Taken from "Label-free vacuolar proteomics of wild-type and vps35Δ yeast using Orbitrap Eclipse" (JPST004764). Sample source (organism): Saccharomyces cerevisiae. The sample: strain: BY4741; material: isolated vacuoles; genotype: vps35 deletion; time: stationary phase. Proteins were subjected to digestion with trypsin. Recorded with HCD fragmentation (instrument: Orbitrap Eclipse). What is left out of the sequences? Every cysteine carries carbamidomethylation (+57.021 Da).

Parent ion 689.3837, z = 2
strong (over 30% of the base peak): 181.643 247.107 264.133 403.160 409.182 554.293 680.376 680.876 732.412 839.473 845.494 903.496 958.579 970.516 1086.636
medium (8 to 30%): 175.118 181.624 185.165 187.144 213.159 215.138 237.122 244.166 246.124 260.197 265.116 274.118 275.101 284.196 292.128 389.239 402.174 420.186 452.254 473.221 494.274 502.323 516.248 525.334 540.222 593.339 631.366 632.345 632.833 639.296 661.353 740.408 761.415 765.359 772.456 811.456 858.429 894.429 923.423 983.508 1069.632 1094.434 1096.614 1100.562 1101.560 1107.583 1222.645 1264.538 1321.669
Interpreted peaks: 187.144 = internal LT-CO; 215.138 = internal LT; 260.197 = y_2; 264.133 = a_2; 274.118 = b_2-H2O; 275.101 = b_2-NH3; 292.128 = b_2; 389.239 = y_3; 402.174 = b_3-H2O; 403.160 = b_3-NH3; 420.186 = b_3; 473.221 = internal TELE; 502.323 = y_4; 516.248 = b_4-NH3; 631.366 = y_5; 680.376 = p-H2O^2+; 680.876 = p-NH3^2+; 732.412 = y_6; 845.494 = y_7; 858.429 = b_7-H2O; 958.579 = y_8; 1086.636 = y_9; 1100.562 = b_9-H2O; 1101.560 = b_9-H2O 13C
Best hit: QYQLLTELELK
How sure: 0.99
PTMs: none; Chemical formula: C63H104N14O20; Calculated monoisotopic mass: 1376.7551 Da; Error: -1.7 ppm; Matched intensity: 48%; Backbone bonds with an ion: 8 of 10; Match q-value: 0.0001; From protein: Uncharacterized protein YGR130C (YGR130C, P53278); Protein positions: 125-135; Taxon: Saccharomyces cerevisiae; Order not fixed by the main ion series: Q1-Y2, L10-K11